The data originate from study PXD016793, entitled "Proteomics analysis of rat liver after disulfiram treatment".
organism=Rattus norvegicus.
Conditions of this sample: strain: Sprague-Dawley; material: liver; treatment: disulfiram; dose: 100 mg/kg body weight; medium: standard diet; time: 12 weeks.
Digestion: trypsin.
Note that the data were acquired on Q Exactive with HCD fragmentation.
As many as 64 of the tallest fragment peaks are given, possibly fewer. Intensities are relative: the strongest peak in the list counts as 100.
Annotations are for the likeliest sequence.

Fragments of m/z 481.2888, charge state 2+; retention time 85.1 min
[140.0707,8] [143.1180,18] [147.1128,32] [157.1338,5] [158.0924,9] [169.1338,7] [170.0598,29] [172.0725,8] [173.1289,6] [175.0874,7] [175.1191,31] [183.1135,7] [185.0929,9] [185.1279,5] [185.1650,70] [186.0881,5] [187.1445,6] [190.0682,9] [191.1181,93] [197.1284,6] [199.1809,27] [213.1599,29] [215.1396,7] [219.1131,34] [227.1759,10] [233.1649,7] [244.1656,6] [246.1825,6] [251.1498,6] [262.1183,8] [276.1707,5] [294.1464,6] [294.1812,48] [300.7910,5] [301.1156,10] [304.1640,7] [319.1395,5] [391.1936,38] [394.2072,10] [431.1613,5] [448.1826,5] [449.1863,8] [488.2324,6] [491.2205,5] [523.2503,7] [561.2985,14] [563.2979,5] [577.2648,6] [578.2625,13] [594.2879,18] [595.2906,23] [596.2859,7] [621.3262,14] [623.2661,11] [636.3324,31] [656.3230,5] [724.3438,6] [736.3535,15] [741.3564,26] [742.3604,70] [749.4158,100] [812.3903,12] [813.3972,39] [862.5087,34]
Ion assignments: 147.1128 y(1) | 244.1656 y(2) | 523.2503 y(5) | 636.3324 y(6) | 749.4158 y(7) | 862.5087 y(8) | 213.1599 b(2) | 185.1650 a(2)
Proposed sequence: VLLLEAGPK, carrying a sodium ion in place of a proton (+21.982 Da) at an undetermined site
Certainty: 0.90
Source protein: Choline dehydrogenase, mitochondrial (Chdh, Q6UPE0)
Location: 72-80